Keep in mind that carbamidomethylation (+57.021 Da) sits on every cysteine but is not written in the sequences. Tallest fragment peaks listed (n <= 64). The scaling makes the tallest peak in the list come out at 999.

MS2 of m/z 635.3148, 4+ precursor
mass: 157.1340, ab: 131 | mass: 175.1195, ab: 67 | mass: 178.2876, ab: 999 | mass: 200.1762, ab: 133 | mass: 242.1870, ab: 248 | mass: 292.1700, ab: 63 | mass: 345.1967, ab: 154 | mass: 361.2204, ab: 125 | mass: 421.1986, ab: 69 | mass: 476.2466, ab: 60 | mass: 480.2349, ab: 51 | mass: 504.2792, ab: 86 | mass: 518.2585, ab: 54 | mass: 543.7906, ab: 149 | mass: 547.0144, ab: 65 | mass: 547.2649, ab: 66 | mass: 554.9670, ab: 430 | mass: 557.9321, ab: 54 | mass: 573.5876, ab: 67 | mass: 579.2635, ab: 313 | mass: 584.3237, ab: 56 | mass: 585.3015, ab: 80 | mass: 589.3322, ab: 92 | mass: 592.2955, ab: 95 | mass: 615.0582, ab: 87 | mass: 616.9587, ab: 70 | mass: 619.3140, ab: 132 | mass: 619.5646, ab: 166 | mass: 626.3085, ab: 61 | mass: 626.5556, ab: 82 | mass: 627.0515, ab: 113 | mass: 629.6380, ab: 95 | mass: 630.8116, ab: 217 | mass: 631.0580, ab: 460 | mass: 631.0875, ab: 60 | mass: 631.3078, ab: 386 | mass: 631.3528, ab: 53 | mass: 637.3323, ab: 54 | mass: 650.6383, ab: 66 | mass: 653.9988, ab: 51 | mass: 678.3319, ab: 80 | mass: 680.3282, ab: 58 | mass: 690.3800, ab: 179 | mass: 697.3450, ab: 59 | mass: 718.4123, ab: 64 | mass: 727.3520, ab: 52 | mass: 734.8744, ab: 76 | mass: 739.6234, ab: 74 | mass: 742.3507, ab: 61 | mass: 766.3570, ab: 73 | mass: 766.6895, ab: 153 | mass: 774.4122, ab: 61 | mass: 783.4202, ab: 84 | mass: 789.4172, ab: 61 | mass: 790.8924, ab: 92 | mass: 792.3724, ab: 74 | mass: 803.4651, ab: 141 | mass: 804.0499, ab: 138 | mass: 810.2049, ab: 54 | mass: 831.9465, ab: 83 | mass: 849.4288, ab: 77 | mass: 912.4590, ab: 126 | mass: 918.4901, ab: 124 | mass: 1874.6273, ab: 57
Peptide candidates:
1. KLEEHGM(+15.99)TQLGENHDITLDVSR (prob. 0.99)
Mods: oxidation on M7 | Molecular formula: C105H172N32O39S | Theoretical neutral mass: 2537.2180 Da | Bonds covered: 16 of 21 | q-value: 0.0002 | Protein match: NADPH-dependent aldehyde reductase YqhD (yqhD, Q46856) | Location: 359-380 | Order not fixed by the main ion series: G6-M7, T8-Q9, G11-E12, V20-S21
Fragment ions:
  631.0580 precursor-NH3(4+)
  631.3078 precursor-NH3(4+)+i
  579.2635 b15(3+)
  242.1870 b2
  630.8116 precursor-H2O(4+)
  690.3800 y6
  619.5646 precursor-CH4SO(4+)+i
  766.6895 y20(3+)+i
  803.4651 y7
  804.0499 y21(3+)
  619.3140 precursor-CH4SO(4+)
  361.2204 y3
  918.4901 y8
  592.2955 b10(2+)
  589.3322 y5
  678.3319 y12(2+)
  585.3015 y10(2+)
  849.4288 y15(2+)
  734.8744 y13(2+)
  766.3570 y20(3+)
  616.9587 b16(3+)
  421.1986 b7(2+)
  175.1195 y1
  650.6383 b17(3+)
  742.3507 b13(2+)
  476.2466 y4
  680.3282 y18(3+)
  637.3323 b5

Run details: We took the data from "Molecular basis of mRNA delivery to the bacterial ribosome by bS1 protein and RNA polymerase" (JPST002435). The biological source of the sample is Escherichia coli. Sample details: fraction: peptide SEC fraction 8. Digest: trypsin. Instrument: Orbitrap Fusion Lumos (fragmentation by HCD).